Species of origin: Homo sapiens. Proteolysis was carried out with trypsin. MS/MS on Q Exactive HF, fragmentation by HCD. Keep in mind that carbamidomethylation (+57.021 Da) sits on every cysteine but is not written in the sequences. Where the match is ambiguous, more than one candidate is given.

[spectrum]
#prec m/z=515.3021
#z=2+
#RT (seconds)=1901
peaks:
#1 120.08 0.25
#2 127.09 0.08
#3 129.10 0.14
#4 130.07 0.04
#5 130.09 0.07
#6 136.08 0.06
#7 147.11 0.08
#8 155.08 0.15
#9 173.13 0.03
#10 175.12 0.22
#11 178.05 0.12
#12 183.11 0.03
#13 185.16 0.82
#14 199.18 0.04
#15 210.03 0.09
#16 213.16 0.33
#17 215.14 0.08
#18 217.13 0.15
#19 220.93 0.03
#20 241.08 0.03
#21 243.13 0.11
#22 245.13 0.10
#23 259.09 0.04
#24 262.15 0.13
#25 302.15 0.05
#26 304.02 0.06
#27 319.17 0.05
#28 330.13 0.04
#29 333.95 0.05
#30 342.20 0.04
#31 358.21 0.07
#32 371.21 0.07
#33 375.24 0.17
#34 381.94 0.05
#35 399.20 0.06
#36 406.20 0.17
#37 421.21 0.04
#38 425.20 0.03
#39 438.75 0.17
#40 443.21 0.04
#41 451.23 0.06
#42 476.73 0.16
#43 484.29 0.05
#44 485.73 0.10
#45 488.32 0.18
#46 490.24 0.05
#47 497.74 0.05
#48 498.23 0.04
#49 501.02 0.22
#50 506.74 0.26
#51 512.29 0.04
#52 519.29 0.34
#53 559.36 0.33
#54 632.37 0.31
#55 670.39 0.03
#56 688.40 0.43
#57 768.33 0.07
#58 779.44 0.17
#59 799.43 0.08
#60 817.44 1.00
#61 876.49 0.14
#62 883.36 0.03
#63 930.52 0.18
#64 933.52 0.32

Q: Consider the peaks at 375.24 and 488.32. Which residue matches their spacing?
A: The interval measures 113.08 and matches leucine or isoleucine (L/I), residue mass 113.08.

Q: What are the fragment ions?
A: {"175.12": "y1", "185.16": "a2", "213.16": "b2", "215.14": "LE-CO internal", "241.08": "EE-H2O internal", "243.13": "LE internal", "259.09": "EE internal", "262.15": "y2", "330.13": "EEA internal", "342.20": "b3", "358.21": "y3-NH3", "375.24": "y3", "443.21": "LEEA internal", "488.32": "y4", "559.36": "y5", "670.39": "y6-H2O", "688.40": "y6", "799.43": "y7-H2O", "817.44": "y7", "930.52": "y8"}

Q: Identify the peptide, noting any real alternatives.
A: VLEEALLSR
How sure: 0.99

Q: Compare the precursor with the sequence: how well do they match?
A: The calculated value is m/z 515.3006, and the resulting error is +2.9 ppm.

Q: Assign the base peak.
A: The peak at m/z 817.44 belongs to y7, i.e. the last 7 residues (EEALLSR), charge 1+.